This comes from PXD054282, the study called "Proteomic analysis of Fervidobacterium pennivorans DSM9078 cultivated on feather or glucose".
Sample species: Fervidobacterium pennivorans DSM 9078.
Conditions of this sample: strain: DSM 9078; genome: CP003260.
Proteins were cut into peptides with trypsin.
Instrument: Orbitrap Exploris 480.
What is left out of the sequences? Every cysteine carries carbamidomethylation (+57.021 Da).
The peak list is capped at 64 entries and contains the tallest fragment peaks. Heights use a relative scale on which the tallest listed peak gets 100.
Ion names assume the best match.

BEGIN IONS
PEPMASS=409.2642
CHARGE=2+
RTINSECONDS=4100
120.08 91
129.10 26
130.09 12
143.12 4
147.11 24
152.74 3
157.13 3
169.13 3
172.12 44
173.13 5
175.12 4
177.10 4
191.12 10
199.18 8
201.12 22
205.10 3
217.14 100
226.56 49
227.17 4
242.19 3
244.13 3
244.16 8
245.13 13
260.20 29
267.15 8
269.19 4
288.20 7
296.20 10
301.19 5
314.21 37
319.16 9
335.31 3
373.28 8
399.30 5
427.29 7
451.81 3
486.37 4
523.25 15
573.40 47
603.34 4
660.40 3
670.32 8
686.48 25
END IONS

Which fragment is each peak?
- 217.14: a2
- 573.40: y5
- 314.21: int(ISL)
- 260.20: y2
- 129.10: y1-H2O
- 686.48: y6
- 147.11: y1
- 245.13: b2
- 130.09: y1-NH3
- 296.20: int(ISL-H2O)
- 373.28: y3
- 427.29: int(ISLI)
- 486.37: y4
- 242.19: y2-H2O

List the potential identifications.
MISLILK
Probability: 99%

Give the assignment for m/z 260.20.
m/z 260.20 represents y2, namely the last 2 residues (LK), charge 1+.

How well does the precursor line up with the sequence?
The calculated m/z comes out at 409.2644, for an error of -0.5 ppm.

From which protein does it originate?
Multidrug-efflux transporter (Ferpe_1446, H9UDC2), residues 238 to 244.

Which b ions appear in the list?
b2.